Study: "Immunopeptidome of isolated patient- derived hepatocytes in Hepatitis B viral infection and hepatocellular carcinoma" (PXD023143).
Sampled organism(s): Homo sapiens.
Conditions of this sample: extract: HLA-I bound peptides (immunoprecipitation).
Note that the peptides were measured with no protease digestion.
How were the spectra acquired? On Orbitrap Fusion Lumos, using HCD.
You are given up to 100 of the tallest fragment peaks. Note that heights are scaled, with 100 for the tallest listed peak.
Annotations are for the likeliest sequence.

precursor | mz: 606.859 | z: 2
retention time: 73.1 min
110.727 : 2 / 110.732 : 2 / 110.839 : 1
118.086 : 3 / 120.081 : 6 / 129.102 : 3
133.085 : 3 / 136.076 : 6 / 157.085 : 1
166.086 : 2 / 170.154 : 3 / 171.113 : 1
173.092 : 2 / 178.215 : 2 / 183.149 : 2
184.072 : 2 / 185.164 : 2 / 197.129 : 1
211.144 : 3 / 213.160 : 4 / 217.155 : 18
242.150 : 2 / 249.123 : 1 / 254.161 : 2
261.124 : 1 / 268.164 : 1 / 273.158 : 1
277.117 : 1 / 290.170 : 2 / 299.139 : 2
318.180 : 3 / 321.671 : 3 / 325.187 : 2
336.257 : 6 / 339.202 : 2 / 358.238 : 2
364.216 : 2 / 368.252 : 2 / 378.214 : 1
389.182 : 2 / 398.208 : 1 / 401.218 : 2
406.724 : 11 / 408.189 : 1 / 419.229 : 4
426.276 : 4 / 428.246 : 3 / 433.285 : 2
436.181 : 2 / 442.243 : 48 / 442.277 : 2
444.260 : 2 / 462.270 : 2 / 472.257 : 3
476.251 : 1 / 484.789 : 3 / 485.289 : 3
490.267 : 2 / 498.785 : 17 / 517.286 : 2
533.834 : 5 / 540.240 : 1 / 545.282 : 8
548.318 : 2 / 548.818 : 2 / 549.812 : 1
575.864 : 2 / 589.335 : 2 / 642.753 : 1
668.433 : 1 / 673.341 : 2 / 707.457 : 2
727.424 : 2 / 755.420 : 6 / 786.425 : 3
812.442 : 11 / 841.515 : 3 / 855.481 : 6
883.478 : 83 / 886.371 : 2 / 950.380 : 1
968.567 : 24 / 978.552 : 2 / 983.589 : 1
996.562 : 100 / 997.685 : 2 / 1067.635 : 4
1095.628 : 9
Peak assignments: 118.086 = y1 | 217.155 = y2 | 668.433 = y7 | 254.161 = b2 | 545.282 = b4 | 321.671 = b5++ | 755.420 = b6 | 378.214 = b6++ | 812.442 = b7 | 406.724 = b7++ | 883.478 = b8 | 442.243 = b8++ | 996.562 = b9 | 498.785 = b9++ | 1095.628 = b10 | 548.318 = b10++ | 398.208 = b7-NH3++ | 978.552 = b9-H2O | 490.267 = b9-NH3++ | 517.286 = a4 | 727.424 = a6 | 855.481 = a8 | 968.567 = a9 | 1067.635 = a10 | 171.113 = int. LG | 183.149 = int. PL-CO | 185.164 = int. LV-CO | 211.144 = int. PL | 213.160 = int. LV | 242.150 = int. LGA | 261.124 = int. PY | 268.164 = int. PLG | 339.202 = int. QPL | 389.182 = int. PYQ | 136.076 = imm(Y) | 548.818 = b10++ M+1
Proposed sequence: RPYQPLGALVV (confidence 99%)
PTMs: none | Elemental formula: C57H93N15O14 | Matched intensity: 77% | Bonds covered: 8 of 10 | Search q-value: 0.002 | Taxon: Homo sapiens | Neutral mass: 1211.703 Da | Order taken from the database: R1-P2, Y3-Q4